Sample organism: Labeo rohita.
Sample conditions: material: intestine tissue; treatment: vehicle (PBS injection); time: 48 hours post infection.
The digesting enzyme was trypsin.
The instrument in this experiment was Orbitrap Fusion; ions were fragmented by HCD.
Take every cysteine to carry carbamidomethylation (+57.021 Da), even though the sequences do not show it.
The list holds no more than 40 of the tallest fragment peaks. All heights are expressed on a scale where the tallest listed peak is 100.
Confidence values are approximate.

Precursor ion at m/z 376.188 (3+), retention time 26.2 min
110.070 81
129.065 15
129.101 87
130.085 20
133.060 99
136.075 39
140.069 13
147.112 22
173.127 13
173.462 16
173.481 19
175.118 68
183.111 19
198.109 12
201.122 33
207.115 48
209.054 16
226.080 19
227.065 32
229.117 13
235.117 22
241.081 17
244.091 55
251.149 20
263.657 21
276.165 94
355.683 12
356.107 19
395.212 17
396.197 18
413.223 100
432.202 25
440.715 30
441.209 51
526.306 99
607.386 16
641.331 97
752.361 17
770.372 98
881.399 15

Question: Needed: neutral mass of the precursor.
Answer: 1125.542 Da, calculated as (m/z − 1.00728) × 3.

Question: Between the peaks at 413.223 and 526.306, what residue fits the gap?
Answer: Difference 113.083, in line with leucine or isoleucine (L/I) (residue mass 113.084).

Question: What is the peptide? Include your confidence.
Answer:
#1 IDQEDLHTR [0.99]

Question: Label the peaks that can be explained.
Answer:
413.223 y3
526.306 y4
770.372 y6
641.331 y5
276.165 y2
110.070 imm. H
175.118 y1
244.091 internal DQ
441.209 y7-NH3 2+
207.115 y3 2+
201.122 a2
440.715 y7-H2O 2+
263.657 y4 2+
251.149 internal LH
396.197 y3-NH3
752.361 y6-H2O
395.212 y3-H2O
881.399 y7-NH3
229.117 b2
198.109 y3-H2O 2+

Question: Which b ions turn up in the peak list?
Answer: b2.

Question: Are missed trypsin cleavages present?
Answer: No missed cleavages.

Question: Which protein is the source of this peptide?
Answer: Prenylcysteine oxidase 1 (H4Q32_022525, A0ABQ8MAQ9), residues 514 to 522 (other genes whose proteins hold it: 1).